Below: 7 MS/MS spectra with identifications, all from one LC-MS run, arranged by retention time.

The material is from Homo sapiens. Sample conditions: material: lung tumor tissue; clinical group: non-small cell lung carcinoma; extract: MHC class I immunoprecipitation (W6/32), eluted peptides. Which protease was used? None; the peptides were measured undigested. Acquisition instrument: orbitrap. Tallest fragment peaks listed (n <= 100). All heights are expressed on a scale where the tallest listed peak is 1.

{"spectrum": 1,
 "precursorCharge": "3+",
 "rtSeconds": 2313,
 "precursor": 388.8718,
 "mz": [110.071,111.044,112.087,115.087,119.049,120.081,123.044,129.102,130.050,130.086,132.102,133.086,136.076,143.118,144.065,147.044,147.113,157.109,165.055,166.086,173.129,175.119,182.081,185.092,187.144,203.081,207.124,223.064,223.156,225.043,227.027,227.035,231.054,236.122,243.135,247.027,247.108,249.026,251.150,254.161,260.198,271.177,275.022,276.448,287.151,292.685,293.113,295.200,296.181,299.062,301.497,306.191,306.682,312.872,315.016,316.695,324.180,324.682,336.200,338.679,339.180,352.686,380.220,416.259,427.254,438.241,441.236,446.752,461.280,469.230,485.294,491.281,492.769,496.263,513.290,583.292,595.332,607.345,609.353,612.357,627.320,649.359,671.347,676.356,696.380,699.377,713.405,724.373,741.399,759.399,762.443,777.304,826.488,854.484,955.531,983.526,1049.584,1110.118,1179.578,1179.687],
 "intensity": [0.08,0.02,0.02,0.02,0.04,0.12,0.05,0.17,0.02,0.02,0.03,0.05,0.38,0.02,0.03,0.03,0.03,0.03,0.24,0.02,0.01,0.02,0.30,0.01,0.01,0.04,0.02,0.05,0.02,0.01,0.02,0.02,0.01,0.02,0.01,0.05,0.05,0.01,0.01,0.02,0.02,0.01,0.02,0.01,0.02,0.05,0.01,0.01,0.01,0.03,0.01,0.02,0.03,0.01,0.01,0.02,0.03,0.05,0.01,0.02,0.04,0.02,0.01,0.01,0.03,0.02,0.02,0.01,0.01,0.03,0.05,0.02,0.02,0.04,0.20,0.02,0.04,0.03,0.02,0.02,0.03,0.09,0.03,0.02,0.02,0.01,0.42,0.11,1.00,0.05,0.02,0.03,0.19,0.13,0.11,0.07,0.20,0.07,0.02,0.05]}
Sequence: RRAEVELEY
Confidence: 99%
Organism: Homo sapiens
Fragment matches: b6 at 741.40, a6 at 713.41, Y immonium at 136.08, y1 at 182.08, b4 at 513.29, a7 at 826.49, b7 at 854.48, b6-NH3 at 724.37, a8 at 955.53, b8 at 983.53, a4 at 485.29, b4-NH3 at 496.26, b5-NH3 at 595.33, b2^2+ at 157.11, b5^2+ at 306.68, R-NH3 immonium at 112.09, b5 at 612.36, EL internal at 243.14, b2-H2O at 295.20, b2-NH3 at 296.18, y2-H2O at 293.11

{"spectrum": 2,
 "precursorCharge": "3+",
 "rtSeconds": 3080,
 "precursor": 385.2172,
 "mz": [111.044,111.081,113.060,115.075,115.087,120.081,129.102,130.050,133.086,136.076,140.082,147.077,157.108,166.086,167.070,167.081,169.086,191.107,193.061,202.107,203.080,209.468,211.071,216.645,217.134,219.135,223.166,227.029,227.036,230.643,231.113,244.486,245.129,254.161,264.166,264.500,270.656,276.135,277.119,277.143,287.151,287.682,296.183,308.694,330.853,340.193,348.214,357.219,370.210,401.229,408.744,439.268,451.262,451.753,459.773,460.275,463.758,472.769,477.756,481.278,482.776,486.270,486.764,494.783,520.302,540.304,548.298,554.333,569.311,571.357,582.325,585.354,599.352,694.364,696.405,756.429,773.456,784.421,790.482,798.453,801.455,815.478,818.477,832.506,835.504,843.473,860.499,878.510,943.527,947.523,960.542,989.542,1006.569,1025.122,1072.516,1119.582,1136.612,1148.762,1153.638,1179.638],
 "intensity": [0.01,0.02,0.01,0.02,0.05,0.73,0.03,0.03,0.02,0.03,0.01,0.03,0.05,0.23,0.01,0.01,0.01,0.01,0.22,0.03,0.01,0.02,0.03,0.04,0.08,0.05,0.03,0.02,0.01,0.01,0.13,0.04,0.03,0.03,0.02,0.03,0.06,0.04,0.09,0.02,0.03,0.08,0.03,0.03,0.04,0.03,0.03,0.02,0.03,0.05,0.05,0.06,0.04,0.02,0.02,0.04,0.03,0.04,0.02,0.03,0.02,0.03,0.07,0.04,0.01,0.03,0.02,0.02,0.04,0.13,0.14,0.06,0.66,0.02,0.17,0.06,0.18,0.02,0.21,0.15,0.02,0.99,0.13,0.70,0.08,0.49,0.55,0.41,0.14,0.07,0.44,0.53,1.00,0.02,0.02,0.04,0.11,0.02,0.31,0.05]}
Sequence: RRFRPFQF
Confidence: 99%
Organism: Homo sapiens
Fragment matches: F immonium at 120.08, a6 at 832.51, b4-NH3 at 599.35, b6 at 860.50, b6-NH3 at 843.47, precursor at 1153.64, y1 at 166.09, b5-NH3 at 696.41, y2-NH3 at 277.12, b2^2+ at 157.11, FRP internal at 401.23, y2-H2O at 276.14, b7^2+ at 494.78, b3 at 460.28, b5-H2O^2+ at 348.21, b7-NH3^2+ at 486.27, b4^2+ at 308.69, b2-NH3 at 296.18, b5^2+ at 357.22, y5 at 694.36, FRPF internal at 548.30, b3^2+ at 230.64

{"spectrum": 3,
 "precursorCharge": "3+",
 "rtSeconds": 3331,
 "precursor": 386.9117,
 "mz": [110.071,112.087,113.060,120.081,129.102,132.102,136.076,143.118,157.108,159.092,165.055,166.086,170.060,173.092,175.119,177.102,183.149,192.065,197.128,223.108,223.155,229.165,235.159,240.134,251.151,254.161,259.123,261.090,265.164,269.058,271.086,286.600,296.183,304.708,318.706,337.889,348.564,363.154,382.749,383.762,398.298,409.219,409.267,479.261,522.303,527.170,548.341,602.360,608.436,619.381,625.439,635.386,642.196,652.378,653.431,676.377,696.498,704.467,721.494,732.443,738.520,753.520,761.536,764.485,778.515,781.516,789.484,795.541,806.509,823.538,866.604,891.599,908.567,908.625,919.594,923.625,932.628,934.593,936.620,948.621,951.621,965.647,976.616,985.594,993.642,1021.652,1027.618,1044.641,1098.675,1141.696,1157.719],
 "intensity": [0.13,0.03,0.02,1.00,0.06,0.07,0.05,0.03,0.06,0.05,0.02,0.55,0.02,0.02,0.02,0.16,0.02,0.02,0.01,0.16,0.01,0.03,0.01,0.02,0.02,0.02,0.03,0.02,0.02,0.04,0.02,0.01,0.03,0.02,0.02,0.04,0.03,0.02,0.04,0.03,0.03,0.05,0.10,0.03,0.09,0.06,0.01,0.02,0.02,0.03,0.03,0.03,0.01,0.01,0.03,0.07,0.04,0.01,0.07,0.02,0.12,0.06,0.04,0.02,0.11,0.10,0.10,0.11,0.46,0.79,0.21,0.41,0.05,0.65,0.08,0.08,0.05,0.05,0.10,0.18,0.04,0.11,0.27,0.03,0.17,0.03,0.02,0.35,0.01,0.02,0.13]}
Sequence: RRRLALGLGF
Confidence: 99%
Organism: Homo sapiens
Fragment matches: F immonium at 120.08, b7 at 823.54, a8 at 908.63, y1 at 166.09, b7-NH3 at 806.51, b9-NH3 at 976.62, b9 at 993.64, y2 at 223.11, a9 at 965.65, a7 at 795.54, b8 at 936.62, b8-NH3 at 919.59, b2^2+ at 157.11, y9-NH3 at 985.59, b5 at 653.43, R-NH3 immonium at 112.09, b2-NH3 at 296.18, b6^2+ at 383.76, a5 at 625.44, b5-NH3^2+ at 318.71, b3^2+ at 235.16

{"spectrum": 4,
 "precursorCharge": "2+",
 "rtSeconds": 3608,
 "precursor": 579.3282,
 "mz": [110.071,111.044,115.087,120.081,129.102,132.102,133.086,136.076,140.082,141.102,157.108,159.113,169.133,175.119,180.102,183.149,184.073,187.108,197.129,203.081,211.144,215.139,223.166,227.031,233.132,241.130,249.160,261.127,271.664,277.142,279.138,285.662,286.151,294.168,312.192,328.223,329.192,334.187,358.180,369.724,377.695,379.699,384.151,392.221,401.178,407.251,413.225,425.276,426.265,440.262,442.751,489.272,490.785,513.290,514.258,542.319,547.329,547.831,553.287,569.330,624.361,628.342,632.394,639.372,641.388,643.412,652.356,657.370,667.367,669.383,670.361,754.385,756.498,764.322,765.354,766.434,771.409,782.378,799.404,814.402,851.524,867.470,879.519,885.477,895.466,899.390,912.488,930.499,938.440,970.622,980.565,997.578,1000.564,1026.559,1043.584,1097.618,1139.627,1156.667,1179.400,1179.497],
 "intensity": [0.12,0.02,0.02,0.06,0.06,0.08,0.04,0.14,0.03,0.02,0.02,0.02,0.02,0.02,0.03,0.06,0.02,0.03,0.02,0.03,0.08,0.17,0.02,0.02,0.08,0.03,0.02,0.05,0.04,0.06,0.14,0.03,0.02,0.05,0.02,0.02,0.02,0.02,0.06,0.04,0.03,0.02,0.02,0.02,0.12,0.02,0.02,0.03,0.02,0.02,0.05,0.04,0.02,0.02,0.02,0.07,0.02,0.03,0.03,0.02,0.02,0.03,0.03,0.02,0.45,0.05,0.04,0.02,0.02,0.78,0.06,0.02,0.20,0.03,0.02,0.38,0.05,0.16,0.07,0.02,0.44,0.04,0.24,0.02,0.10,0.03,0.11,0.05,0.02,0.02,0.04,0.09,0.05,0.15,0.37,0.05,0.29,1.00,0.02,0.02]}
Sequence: HRIYVPLM(+15.99)L
Confidence: 98%
Organism: Homo sapiens
Fragment matches: b5 at 669.38, a5 at 641.39, a7 at 851.52, b6 at 766.43, b7 at 879.52, y2-CH4SO at 215.14, b8 at 1026.56, y2 at 279.14, Y immonium at 136.08, H immonium at 110.07, y1 at 132.10, b2-NH3 at 277.14, PLM(+15.99) internal at 358.18, b2 at 294.17, y2-H2O at 261.13, b5-NH3 at 652.36, y4 at 489.27, b4-NH3 at 553.29, b4^2+ at 285.66, y4-CH4SO at 425.28, y3 at 392.22, precursor-CH4SO^2+ at 547.33, b3 at 407.25, b7^2+ at 440.26, y3-CH4SO at 328.22
Likely interfering peptide: REDIRELIL/2 at m/z 578.84, with b2 at 286.15, b3 at 401.18, b4 at 514.26, y5 at 643.41, b5 at 670.36, y6 at 756.50, b6 at 799.40, b7 at 912.49, y8 at 1000.56

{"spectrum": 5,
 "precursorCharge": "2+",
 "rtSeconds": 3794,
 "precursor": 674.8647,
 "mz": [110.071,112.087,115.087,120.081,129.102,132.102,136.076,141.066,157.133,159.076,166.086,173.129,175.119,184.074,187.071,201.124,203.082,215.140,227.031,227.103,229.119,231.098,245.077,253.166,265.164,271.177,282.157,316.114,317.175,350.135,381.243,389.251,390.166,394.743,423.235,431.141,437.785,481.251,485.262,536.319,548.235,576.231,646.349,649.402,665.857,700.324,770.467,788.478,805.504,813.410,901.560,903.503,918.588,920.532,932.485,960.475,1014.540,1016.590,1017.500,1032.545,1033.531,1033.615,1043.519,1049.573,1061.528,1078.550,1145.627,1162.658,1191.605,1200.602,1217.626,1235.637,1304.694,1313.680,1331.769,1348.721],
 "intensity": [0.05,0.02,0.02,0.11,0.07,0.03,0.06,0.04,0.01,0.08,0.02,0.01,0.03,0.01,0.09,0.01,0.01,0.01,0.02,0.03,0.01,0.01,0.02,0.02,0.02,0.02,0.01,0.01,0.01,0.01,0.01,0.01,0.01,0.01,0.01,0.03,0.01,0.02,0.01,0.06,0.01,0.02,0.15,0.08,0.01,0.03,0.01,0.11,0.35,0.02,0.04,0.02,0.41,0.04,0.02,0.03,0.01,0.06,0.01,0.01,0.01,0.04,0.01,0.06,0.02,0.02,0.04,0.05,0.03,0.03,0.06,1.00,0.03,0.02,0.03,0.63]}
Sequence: GEEDIRLFTRL
Confidence: 99%
Organism: Homo sapiens
Fragment matches: precursor at 1348.72, y7 at 918.59, y6 at 805.50, y10^2+ at 646.35, F immonium at 120.08, y6-NH3 at 788.48, b2 at 187.07, a2 at 159.08, y5 at 649.40, b10 at 1217.63, y4 at 536.32, y8-NH3 at 1016.59, y9 at 1162.66, y8 at 1033.62, y7-NH3 at 901.56, y9-NH3 at 1145.63, y1 at 132.10, b4 at 431.14, b10-NH3 at 1200.60, b6 at 700.32, b8 at 960.48, R-NH3 immonium at 112.09, ED internal at 245.08, b9 at 1061.53, y2-NH3 at 271.18, a8 at 932.49, b7 at 813.41, DI-CO internal at 201.12, a9 at 1033.53, y6-NH3^2+ at 394.74, b3 at 316.11, DI internal at 229.12, y3 at 389.25, precursor-H2O^2+ at 665.86, b9-H2O at 1043.52

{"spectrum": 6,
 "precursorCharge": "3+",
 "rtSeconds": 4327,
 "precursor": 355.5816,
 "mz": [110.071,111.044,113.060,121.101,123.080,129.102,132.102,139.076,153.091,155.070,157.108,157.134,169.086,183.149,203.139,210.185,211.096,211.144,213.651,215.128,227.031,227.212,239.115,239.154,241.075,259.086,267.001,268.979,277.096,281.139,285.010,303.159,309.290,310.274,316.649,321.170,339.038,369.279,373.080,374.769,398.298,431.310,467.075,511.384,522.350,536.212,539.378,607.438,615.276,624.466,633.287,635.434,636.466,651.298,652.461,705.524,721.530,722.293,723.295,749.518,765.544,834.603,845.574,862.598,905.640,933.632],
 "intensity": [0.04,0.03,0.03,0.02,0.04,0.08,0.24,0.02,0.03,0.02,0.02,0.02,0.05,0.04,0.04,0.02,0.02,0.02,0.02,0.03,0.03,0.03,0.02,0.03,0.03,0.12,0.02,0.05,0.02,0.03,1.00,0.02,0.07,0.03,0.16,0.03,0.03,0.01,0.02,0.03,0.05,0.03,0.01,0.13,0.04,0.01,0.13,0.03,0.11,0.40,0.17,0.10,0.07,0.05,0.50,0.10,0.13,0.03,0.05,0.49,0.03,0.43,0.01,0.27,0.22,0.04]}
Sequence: RRLLIPLAL
Confidence: 98%
Organism: Homo sapiens
Fragment matches: b5 at 652.46, b6 at 749.52, a7 at 834.60, a5 at 624.47, b7 at 862.60, y1 at 132.10, a8 at 905.64, a4 at 511.38, b4 at 539.38, b5-NH3 at 635.43, a3 at 398.30, b8 at 933.63, b4-NH3 at 522.35, y2 at 203.14, b2^2+ at 157.11, b3^2+ at 213.65, b7-NH3 at 845.57

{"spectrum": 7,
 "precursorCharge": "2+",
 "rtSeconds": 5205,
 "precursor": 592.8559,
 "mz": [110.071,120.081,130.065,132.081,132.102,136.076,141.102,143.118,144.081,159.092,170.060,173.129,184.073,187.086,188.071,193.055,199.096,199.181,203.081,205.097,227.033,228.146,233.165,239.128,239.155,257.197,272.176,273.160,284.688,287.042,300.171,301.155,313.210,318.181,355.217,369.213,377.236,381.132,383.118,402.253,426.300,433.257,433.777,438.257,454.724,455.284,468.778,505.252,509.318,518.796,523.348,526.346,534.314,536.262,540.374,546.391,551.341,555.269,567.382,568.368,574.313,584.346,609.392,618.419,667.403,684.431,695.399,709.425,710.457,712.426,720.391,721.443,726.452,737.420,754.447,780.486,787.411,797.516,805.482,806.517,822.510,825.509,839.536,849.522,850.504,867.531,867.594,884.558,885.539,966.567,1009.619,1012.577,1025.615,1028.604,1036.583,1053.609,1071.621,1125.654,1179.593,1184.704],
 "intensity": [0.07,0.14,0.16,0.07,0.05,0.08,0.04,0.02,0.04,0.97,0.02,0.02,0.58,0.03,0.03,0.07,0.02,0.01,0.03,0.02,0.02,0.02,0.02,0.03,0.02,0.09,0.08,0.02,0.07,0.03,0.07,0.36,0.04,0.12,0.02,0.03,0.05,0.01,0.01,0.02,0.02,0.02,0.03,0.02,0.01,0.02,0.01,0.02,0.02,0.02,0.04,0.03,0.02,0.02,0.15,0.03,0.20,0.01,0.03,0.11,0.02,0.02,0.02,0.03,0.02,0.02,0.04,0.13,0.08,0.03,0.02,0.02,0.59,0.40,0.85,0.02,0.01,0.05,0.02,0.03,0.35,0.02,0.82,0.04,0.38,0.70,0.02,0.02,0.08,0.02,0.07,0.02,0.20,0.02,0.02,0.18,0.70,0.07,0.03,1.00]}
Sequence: RRAALWLWL
Confidence: 99%
Organism: Homo sapiens
Fragment matches: precursor at 1184.70, W immonium at 159.09, b6 at 754.45, a7 at 839.54, b7 at 867.53, a6 at 726.45, b6-NH3 at 737.42, b7-NH3 at 850.50, b5-NH3 at 551.34, a8 at 1025.62, b8 at 1053.61, a5 at 540.37, y2 at 318.18, b5 at 568.37, y2-H2O at 300.17, b5^2+ at 284.69, y1 at 132.10, b7-H2O at 849.52, b2 at 313.21, b6-NH3^2+ at 369.21, y8 at 1028.60, b4 at 455.28, b4^2+ at 228.15, b4-NH3 at 438.26, b8-NH3 at 1036.58, precursor-NH3^2+ at 584.35, b8-NH3^2+ at 518.80